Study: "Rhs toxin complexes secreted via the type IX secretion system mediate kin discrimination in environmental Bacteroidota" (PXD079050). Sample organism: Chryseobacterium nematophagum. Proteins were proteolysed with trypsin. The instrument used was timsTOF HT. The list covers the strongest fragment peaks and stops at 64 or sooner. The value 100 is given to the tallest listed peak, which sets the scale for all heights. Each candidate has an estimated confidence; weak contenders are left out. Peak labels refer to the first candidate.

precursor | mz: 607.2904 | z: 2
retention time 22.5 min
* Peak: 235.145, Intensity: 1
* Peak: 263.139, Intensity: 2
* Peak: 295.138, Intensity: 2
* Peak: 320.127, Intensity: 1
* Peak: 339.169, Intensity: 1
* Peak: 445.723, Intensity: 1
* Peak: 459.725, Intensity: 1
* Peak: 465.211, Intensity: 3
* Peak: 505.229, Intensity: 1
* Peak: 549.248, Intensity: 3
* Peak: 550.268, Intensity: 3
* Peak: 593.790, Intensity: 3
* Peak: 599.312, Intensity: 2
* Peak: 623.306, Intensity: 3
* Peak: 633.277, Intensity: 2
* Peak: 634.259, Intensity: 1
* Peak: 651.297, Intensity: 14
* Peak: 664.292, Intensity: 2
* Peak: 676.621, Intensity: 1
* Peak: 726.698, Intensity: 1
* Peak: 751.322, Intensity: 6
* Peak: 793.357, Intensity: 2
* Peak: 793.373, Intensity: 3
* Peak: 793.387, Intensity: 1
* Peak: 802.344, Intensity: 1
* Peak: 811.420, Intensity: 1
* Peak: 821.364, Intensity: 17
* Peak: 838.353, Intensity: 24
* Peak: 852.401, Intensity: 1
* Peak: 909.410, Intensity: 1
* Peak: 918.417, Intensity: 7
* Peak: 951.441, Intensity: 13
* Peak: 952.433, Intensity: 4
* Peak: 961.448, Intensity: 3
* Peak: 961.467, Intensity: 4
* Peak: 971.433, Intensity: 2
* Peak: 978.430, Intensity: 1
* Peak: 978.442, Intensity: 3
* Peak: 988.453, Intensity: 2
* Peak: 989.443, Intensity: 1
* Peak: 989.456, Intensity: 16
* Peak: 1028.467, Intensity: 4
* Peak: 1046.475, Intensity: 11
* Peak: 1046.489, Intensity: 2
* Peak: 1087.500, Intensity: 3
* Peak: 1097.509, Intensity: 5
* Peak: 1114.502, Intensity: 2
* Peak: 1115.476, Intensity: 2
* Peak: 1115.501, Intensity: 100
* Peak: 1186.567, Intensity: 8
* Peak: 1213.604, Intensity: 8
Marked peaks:
- 235.145: a2
- 263.139: b2
- 664.292: y6
- 751.322: y7
- 838.353: y8
- 951.441: y9
- 1114.502: y10
Putative peptide: VYISSDGTSER - secure, 99%
Monoisotopic mass: 1212.5622 Da | Error: +3.3 ppm | Intensity explained: 16% | Bond coverage: 5 of 10 | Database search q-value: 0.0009 | Neutral mass: 1212.566 Da | Residues whose order the peaks leave open: D6-R11